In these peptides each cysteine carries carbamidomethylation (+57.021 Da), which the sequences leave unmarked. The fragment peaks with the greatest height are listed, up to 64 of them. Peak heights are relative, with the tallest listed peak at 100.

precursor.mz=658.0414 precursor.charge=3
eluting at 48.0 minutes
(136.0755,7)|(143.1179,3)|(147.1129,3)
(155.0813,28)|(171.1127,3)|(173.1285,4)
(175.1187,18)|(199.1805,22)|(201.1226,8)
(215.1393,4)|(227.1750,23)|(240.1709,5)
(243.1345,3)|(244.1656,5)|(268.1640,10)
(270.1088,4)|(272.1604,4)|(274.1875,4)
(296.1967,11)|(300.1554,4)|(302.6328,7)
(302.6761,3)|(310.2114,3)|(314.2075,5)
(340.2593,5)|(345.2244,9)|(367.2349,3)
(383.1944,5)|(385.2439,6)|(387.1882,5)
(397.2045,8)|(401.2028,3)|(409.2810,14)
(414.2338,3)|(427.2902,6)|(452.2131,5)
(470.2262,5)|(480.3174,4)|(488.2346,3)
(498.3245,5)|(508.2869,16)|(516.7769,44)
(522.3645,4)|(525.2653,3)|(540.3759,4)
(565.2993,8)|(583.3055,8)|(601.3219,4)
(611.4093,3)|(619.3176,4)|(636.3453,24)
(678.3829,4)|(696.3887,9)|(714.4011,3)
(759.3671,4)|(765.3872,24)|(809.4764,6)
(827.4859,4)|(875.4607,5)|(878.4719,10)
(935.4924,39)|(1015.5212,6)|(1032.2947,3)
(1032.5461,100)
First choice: ILLSLADTIPGLEQYAVR
Confidence: confident
Modifications: none; Elemental formula: C90H150N22O27; Calculated monoisotopic mass: 1971.1041 Da; Mass error: -0.9 ppm; Share of listed intensity explained: 83%; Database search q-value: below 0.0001; Protein's organism: Echinococcus multilocularis; Precursor neutral mass: 1971.102 Da; Residues whose order the peaks leave open: D7-T8
Fragment annotation: 136.0755 -> Imm-Y | 143.1179 -> internal GL-CO | 155.0813 -> internal PG | 171.1127 -> internal GL | 173.1285 -> internal LS-CO | 175.1187 -> y1 | 199.1805 -> a2 | 201.1226 -> internal LS | 215.1393 -> internal TI | 227.1750 -> b2 | 243.1345 -> internal LE | 268.1640 -> internal IPG | 272.1604 -> internal SLA | 274.1875 -> y2 | 296.1967 -> internal LLS-H2O | 300.1554 -> internal LAD | 314.2075 -> internal LLS | 340.2593 -> b3 | 345.2244 -> y3 | 383.1944 -> y6++ | 385.2439 -> internal LSLA | 387.1882 -> internal SLAD | 397.2045 -> internal PGLE | 401.2028 -> internal LADT | 409.2810 -> b4-H2O | 427.2902 -> b4 | 508.2869 -> y4 | 516.7769 -> y9++ | 522.3645 -> b5-H2O | 525.2653 -> internal PGLEQ | 540.3759 -> b5 | 611.4093 -> b6 | 619.3176 -> y5-NH3 | 636.3453 -> y5 | 765.3872 -> y6 | 809.4764 -> b8-H2O | 827.4859 -> b8 | 878.4719 -> y7 | 935.4924 -> y8 | 1015.5212 -> y9-NH3 | 1032.5461 -> y9

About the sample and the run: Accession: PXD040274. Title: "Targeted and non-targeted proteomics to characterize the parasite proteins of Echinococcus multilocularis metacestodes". Sample source (organism): Echinococcus multilocularis. Vesicle tissue lysed in 8 M urea, reduced, alkylated, short SDS-PAGE, lane cut into five slices, in-gel trypsin digestion; nanoLC C18 40-min gradient on Q Exactive, data-dependent top-10 label-free acquisition. Recorded for this sample: material: metacestode vesicle tissue; method: nanoLC C18, Q Exactive, data-dependent label-free. Enzyme: trypsin. The fragments were produced by HCD.